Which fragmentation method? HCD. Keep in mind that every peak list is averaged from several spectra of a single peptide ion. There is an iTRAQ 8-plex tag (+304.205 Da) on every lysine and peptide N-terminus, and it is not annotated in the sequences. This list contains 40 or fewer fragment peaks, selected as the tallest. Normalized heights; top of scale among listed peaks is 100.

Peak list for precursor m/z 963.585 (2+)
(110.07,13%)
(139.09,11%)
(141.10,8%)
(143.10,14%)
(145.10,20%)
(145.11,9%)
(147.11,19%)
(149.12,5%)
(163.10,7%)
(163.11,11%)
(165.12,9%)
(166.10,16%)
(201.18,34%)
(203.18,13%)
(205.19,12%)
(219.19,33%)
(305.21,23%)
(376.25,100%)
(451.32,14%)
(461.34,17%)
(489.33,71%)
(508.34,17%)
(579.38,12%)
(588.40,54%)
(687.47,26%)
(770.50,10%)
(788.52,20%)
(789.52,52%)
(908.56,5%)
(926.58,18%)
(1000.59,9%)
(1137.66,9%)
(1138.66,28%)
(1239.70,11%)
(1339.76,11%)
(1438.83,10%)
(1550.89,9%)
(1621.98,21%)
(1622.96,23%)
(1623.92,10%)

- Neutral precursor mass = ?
  In daltons, 1925.155, from (m/z − 1.00728) × 2.

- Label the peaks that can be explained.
  451.32 y1+ +K
508.34 y2+ +G
579.38 y3+ +A
789.52 y5+ +PL
926.58 y6+ +H
1138.66 y8+ +PD
1239.70 y9+ +T
1550.89 y12+ +IVV
376.25 b1+ +A
489.33 b2+ +I
588.40 b3+ +V
687.47 b4+ +V
788.52 b5+ +T
1000.59 b7+ +PD
1137.66 b8+ +H
770.50 b5-H2O+
461.34 a2+
110.07 immonium H
305.21 whole tag

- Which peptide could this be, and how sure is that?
  AIVVTPDHPLAGK, probability 99%

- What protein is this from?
  HTH-type transcriptional regulator CysB (cysB, P0A9F3), residues 169 to 181.